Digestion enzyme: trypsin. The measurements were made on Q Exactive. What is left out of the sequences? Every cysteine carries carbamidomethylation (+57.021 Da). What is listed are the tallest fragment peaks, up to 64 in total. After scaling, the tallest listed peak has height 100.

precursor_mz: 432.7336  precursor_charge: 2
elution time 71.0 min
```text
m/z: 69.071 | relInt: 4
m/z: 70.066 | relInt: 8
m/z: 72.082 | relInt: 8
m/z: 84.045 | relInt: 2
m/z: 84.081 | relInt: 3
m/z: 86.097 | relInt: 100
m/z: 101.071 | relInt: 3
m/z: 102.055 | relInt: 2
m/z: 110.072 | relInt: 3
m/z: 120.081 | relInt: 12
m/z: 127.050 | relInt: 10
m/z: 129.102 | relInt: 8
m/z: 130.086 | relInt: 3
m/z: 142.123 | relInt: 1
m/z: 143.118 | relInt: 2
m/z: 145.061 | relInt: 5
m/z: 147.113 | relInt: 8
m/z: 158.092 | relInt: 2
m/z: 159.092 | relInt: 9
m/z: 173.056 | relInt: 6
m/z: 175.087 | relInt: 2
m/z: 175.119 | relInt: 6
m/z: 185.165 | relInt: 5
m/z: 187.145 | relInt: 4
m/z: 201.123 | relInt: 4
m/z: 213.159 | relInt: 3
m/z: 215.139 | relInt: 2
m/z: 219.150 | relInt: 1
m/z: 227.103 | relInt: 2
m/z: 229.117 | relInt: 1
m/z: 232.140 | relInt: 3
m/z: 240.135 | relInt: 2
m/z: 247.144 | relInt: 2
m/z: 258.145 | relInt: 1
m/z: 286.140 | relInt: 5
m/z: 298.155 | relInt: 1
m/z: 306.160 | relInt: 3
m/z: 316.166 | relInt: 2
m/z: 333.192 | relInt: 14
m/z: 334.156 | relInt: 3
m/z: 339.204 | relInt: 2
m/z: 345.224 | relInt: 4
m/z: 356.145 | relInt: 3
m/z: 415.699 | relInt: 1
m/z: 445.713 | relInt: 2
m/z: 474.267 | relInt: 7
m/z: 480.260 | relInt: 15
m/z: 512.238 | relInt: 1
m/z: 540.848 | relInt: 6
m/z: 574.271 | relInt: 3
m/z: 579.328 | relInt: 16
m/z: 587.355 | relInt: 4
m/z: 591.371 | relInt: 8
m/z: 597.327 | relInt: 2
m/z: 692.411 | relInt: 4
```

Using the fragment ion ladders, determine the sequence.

For precursor m/z 432.7336 and charge 2+: neutral mass 863.453 Da.

y ladder, read from the C-terminal end, beginning with water plus a proton (19.018):
y1 147.113: +128.095 = K
y2 333.192: +186.079 = W
y3 480.260: +147.068 = F
y4 579.328: +99.068 = V
y5 692.411: +113.083 = L/I
From: last y ion; to: whole peptide (MH+); difference: 172.05 = possibly D + G (order not shown)

b series | from N-terminus | start H+ (1.007):
b2 173.056: +172.049 = possibly D + G (order not shown)
b3 286.140: +113.084 = L/I

Result: {172.049}LVFWK, incomplete where a mass is shown. L stands for leucine or isoleucine, which have the same mass.

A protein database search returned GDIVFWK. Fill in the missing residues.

The gap of 172.049 is GD, calculated 172.048.
Total: 863.454 Da calculated, 863.453 Da from the precursor.

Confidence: 0.98
Assignments: immonium V = 72.08, immonium K-17 = 84.08, immonium L/I = 86.10, immonium F = 120.08, y1-18 = 129.10, y1-17 = 130.09, a2 = 145.06, y1 = 147.11, immonium W = 159.09, b2 = 173.06, int(IV-28) = 185.17, int(DI-28) = 201.12, int(IV) = 213.16, int(VF-28) = 219.15, int(DI) = 229.12, int(VF) = 247.14, a3 = 258.15, b3 = 286.14, int(FW-28) = 306.16, y2-17 = 316.17, y2 = 333.19, int(FW) = 334.16, y3 = 480.26, y4 = 579.33, y5 = 692.41